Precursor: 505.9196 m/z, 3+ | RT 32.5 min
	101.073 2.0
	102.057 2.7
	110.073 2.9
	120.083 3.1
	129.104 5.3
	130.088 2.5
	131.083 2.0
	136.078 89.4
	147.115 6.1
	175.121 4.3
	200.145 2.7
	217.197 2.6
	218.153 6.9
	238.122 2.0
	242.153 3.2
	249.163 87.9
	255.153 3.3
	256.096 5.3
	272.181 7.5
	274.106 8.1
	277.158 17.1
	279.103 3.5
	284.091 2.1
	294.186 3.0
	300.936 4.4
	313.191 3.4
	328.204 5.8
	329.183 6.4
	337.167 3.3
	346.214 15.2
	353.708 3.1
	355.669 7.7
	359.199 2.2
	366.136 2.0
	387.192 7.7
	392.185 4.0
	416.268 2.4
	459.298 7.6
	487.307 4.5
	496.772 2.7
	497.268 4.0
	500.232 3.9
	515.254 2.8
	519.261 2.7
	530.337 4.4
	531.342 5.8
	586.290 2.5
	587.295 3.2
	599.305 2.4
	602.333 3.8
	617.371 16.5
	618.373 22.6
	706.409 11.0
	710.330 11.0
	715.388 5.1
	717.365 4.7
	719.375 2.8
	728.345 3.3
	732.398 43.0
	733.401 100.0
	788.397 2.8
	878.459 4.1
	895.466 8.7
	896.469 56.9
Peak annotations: 175.121 is y1 +R | 416.268 is y3 +QL | 487.307 is y4 +A | 602.333 is y5 +D | 717.365 is y6 +D | 788.397 is y7 +A | 337.167 is b3 +AHQ | 500.232 is b4 +Y | 599.305 is b5 +V | 728.345 is b6 +E | 710.330 is b6-18 | 355.669 is b6-18^2 | 313.191 is internal AQL | 101.073 is immonium Q | 102.057 is immonium E | 110.073 is immonium H | 136.078 is immonium Y
ID: AHQYVEADDAQLR
Confidence: high, 99%
Modifications: none
Monoisotopic mass: 1514.7114 Da
Precursor mass error: +16.9 ppm
Intensity explained: 22%
Bond coverage: 9 of 12
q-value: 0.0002
Protein match: ABC transporter ATP-binding protein (oppF, A0A1D2KE04)
Location: 278-290
Taxon: Brochothrix thermosphacta
Neutral mass: 1514.737 Da
Residues whose order the peaks leave open: A1-Q3, Q11-L12
Likely also present: IYDSAIQAK [z=2] - 147.115 is y1 | 218.153 is y2 | 277.158 is b2 | 346.214 is y3 | 392.185 is b3 | 459.298 is y4 | 530.337 is y5 | 617.371 is y6 | 732.398 is y7 | 895.466 is y8

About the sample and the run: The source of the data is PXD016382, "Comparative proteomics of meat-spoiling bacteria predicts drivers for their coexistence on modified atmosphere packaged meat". The sample: material: bacterial cells; medium: meat simulation medium; time: exponential growth phase. Cleavage enzyme: trypsin. Tandem mass spectra were obtained on Q Exactive HF-X by means of HCD fragmentation.